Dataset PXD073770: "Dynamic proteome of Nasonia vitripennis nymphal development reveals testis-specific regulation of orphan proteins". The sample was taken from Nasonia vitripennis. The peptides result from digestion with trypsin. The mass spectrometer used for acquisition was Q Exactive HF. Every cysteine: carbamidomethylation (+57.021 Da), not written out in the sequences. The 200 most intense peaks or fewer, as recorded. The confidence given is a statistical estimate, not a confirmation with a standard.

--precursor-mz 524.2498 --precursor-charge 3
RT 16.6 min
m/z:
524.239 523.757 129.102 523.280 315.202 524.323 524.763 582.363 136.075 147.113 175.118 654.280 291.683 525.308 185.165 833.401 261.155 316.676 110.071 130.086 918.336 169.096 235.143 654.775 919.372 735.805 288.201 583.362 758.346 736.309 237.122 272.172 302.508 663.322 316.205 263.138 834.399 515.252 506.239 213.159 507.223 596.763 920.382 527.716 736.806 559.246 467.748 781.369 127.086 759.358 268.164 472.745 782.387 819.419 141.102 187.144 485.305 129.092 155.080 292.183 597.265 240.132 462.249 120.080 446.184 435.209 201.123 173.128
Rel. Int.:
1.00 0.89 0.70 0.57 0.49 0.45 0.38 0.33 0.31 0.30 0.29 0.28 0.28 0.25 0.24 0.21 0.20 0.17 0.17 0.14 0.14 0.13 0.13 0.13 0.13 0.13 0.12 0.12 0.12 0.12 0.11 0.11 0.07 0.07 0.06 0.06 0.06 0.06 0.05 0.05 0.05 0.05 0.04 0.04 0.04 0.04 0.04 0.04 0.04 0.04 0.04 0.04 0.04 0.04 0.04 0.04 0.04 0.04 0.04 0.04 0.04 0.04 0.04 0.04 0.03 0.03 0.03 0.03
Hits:
#1 GGKSDNEDDAPAVPAK (prob. 0.90)
Molecular formula: C64H103N19O27; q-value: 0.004; Species: Nasonia vitripennis; Observed mass: 1569.728 Da
Marked peaks: 147.113 = y1; 315.202 = y3; 485.305 = y5; 582.363 = y6; 291.683 = y6^2; 559.246 = b6; 918.336 = b9; 129.102 = y1-H2O; 130.086 = y1-NH3; 201.123 = y2-NH3; 240.132 = int APA; 268.164 = int PAV; 292.183 = y6^2 M+1; 316.205 = y3 M+1; 583.362 = y6 M+1